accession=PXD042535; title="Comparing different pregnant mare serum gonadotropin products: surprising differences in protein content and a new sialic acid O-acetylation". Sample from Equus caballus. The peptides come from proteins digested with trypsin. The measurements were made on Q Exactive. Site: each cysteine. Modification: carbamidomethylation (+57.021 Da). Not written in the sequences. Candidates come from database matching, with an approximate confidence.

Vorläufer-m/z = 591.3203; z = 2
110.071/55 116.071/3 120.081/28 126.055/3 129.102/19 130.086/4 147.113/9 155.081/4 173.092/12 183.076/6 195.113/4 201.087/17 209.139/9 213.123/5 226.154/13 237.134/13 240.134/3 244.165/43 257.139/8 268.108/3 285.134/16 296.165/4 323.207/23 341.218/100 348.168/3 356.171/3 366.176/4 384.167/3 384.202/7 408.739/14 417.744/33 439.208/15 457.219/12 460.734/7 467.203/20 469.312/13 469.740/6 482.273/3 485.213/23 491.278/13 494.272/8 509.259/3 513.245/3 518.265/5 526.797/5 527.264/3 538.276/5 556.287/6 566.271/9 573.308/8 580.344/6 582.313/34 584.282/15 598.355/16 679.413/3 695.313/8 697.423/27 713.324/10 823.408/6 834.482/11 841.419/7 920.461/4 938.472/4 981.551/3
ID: EAFHVEKPPK
Confidence: 99%
Share of listed intensity explained: 93% | Bond coverage: 9 of 9 | Neutral mass: 1180.626 Da | Cleavage: one end was not made by the enzyme | Stretches of unproven order: none
Labelled peaks: [(110.07, "imm(H)"), (120.08, "imm(F)"), (129.10, "y1-H2O"), (130.09, "y1-NH3"), (147.11, "y1"), (173.09, "a2"), (183.08, "b2-H2O"), (195.11, "internal PP"), (201.09, "b2"), (209.14, "internal HV-CO"), (226.15, "y2-H2O"), (237.13, "internal HV"), (244.17, "y2"), (257.14, "internal FH-CO"), (285.13, "internal FH"), (323.21, "y3-H2O"), (341.22, "y3"), (348.17, "internal HVE-H2O"), (356.17, "internal AFH"), (366.18, "internal HVE"), (384.20, "internal FHV"), (408.74, "y7-H2O^2"), (417.74, "y7^2"), (457.22, "a4"), (460.73, "b8-H2O^2"), (467.20, "b4-H2O"), (469.31, "y4"), (469.74, "b8^2"), (482.27, "y8-H2O^2"), (485.21, "b4"), (491.28, "y8^2"), (494.27, "internal HVEK"), (509.26, "b9-H2O^2"), (513.25, "internal FHVE"), (518.27, "b9^2"), (526.80, "y9^2"), (556.29, "a5"), (566.27, "b5-H2O"), (580.34, "y5-H2O"), (582.31, "precursor-H2O^2"), (584.28, "b5"), (598.36, "y5"), (679.41, "y6-H2O"), (695.31, "b6-H2O"), (697.42, "y6"), (713.32, "b6"), (823.41, "b7-H2O"), (834.48, "y7"), (841.42, "b7"), (920.46, "b8-H2O"), (938.47, "b8"), (981.55, "y8")]